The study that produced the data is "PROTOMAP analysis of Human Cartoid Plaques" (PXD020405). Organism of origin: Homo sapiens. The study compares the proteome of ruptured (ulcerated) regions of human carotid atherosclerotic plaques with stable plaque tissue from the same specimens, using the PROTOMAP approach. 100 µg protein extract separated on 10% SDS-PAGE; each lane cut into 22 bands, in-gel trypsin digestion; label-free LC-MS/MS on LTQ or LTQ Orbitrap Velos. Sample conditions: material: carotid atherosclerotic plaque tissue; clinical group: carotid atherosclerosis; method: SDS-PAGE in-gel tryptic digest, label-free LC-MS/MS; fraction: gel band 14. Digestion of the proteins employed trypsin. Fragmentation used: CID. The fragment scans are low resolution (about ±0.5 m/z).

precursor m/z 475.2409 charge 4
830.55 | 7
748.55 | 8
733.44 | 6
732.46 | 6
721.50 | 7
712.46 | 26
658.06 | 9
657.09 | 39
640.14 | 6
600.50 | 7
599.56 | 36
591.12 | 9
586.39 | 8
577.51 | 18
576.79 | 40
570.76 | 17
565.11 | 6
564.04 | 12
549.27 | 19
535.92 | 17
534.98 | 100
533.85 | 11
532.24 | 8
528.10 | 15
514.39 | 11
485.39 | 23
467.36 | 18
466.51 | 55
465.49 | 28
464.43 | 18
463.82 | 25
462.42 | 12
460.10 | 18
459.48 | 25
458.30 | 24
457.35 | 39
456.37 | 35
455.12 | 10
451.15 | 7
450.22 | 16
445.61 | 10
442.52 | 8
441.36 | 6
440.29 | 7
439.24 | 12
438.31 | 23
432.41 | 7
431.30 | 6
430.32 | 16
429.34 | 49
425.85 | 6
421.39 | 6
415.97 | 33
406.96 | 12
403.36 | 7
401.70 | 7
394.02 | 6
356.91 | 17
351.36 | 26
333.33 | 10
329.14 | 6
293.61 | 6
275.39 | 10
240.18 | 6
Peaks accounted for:
m/z 275.39: y5++
m/z 333.33: y3
m/z 356.91: y6++ or y9+++
m/z 415.97: b7++
m/z 456.37: b8-H2O++
m/z 457.35: b4
m/z 462.42: y4
m/z 465.49: b8++
m/z 485.39: y8++
m/z 534.98: y9++
m/z 549.27: y5
m/z 576.79: y15+++
m/z 586.39: b5
m/z 599.56: y10++
m/z 657.09: y11++
m/z 712.46: y6
m/z 721.50: y12++
m/z 830.55: b7
Proposed peptide: (cam)-LKGTEDEVEKYSESVK
ID confidence: low
Lower-ranked matches: LK(cam)GTEDEVEKYSESVK, very low
These differ only in where the modification sits.
Precursor neutral mass: 1896.934 Da